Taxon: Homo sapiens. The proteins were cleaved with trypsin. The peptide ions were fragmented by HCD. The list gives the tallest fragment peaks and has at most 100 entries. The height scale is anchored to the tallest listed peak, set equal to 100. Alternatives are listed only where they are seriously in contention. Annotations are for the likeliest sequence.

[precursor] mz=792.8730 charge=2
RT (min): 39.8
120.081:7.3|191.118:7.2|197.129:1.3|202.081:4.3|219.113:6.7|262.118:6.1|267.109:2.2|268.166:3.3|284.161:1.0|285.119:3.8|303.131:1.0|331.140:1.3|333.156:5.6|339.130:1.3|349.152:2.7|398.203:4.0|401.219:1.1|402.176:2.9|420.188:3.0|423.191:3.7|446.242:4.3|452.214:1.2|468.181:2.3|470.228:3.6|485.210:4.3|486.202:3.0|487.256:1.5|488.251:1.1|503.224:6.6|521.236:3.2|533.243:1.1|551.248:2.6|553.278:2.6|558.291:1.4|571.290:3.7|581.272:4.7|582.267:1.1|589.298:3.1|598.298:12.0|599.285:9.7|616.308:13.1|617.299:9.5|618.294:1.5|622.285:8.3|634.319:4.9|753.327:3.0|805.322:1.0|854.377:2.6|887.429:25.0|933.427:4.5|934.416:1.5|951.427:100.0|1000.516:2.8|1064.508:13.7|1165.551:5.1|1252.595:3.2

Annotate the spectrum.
{"Imm-F": 120.081, "a2": 191.118, "int NS": 202.081, "b2": 219.113, "int FN": 262.118, "int NST-H2O": 285.119, "int NST": 303.131, "int FNS-H2O": 331.140, "b3": 333.156, "int FNS": 349.152, "b4-H2O": 402.176, "b4": 420.188, "y3": 423.191, "b5-H2O": 503.224, "b5": 521.236, "y4-H2O": 533.243, "y4": 551.248, "y5-CH4SO": 558.291, "b6-H2O": 616.308, "b6-NH3": 617.299, "y5": 622.285, "b6": 634.319, "y6": 753.327, "y7": 854.377, "y8-CH4SO": 887.429, "y8": 951.427, "y9-CH4SO": 1000.516, "y9": 1064.508, "y10": 1165.551, "y11": 1252.595}

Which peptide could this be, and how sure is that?
AFNSTLPTMAQM(ox)EK
How sure: 0.99
Could also be: none in contention

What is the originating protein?
CD44 antigen (CD44, P16070), residues 55 to 68.

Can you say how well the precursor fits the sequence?
The error is -0.6 ppm, given a calculated m/z of 792.8735.

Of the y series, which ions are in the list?
y3, y4, y5, y6, y7, y8, y9, y10 and y11.